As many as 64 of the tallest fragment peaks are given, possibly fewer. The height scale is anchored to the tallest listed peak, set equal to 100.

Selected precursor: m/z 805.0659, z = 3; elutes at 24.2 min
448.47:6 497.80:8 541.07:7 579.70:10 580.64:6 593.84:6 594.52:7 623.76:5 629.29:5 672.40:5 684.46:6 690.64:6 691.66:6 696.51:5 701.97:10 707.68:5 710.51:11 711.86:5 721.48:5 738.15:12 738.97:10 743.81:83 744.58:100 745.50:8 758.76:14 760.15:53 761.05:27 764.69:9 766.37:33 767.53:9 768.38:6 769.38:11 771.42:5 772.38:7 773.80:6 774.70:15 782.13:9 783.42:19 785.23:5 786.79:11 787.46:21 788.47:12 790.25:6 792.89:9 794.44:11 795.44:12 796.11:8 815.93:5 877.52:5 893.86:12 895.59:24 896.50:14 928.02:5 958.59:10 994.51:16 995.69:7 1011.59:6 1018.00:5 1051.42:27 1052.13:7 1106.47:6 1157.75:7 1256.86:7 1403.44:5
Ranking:
- ALQGEKGVVEC(+71.04)AYVEGDGKYAR - 40%
Fragment ions: 594.52 y5 | 895.59 y8 | 994.51 y9 | 893.86 y16++ | 1051.42 y19++ | 743.81 y20+++ | 684.46 b7 | 783.42 b8 | 1011.59 b10 | 710.51 b13++ | 760.15 b14++ | 766.37 y7 or y13++ | 896.50 y8 M+1 | 995.69 y9 M+1

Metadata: Proteolytic enzyme: trypsin. Tandem mass spectra were obtained on LTQ Orbitrap Elite by means of CID fragmentation. Fragment masses are of low resolution, good to about 0.5 m/z.